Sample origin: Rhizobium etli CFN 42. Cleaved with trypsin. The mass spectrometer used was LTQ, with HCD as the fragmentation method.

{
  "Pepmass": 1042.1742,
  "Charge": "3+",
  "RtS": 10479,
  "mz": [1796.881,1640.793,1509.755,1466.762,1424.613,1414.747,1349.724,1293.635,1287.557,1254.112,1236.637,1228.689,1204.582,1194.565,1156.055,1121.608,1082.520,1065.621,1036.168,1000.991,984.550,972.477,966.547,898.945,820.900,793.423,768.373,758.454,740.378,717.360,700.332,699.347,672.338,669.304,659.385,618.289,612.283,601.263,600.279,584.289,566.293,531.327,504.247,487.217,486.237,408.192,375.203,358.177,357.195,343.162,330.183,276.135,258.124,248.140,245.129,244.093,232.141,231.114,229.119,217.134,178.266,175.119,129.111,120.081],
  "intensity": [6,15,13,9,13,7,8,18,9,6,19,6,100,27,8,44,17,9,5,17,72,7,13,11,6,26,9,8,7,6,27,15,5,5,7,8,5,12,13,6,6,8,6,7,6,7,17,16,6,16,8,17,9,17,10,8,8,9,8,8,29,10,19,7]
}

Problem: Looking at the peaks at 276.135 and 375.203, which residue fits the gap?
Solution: Observed difference: 99.068. Matching residue: valine (V). Residue mass: 99.068.

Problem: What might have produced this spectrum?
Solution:
1. QFVENVPFYGFGVMC(cam)LDHPEVQSLVGR, 99%

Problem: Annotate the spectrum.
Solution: 120.081 immonium F | 175.119 y1 | 217.134 internal PF-CO | 229.119 internal VE | 232.141 y2 | 244.093 internal EN | 245.129 internal PF | 248.140 a2 | 258.124 b2-H2O | 276.135 b2 | 343.162 internal VEN | 357.195 b3-H2O | 358.177 b3-NH3 | 375.203 b3 | 408.192 internal PFY | 486.237 b4-H2O | 487.217 b4-NH3 | 504.247 b4 | 531.327 y5 | 600.279 b5-H2O | 601.263 b5-NH3 | 612.283 internal PFYGF | 618.289 b5 | 659.385 y6 | 669.304 internal PFYGFG | 699.347 b6-H2O | 700.332 b6-NH3 | 717.360 b6 | 758.454 y7 | 820.900 y14^2+ | 898.945 y16^2+ | 966.547 y9-H2O | 972.477 y17^2+ | 984.550 y9 | 1000.991 y18^2+ | 1036.168 prec-H2O^3+ | 1082.520 y19^2+ | 1121.608 y10 | 1156.055 y20^2+ | 1204.582 y21^2+ | 1236.637 y11 | 1254.112 y22^2+ | 1349.724 y12 | 1509.755 y13 | 1640.793 y14 | 1796.881 y16

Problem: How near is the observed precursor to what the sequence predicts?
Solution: Since the calculated m/z is 1042.1722, the error works out to +2.0 ppm.

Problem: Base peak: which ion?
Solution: m/z 1204.582 is labelled y21^2+, which refers to the last 21 residues (PFYGFGVMCLDHPEVQSLVGR), charge 2+.

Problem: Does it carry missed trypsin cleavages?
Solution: No, none.

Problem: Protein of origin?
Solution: UDP-N-acetylmuramate--L-alanine ligase (murC, Q2K6C2), residues 203 to 229.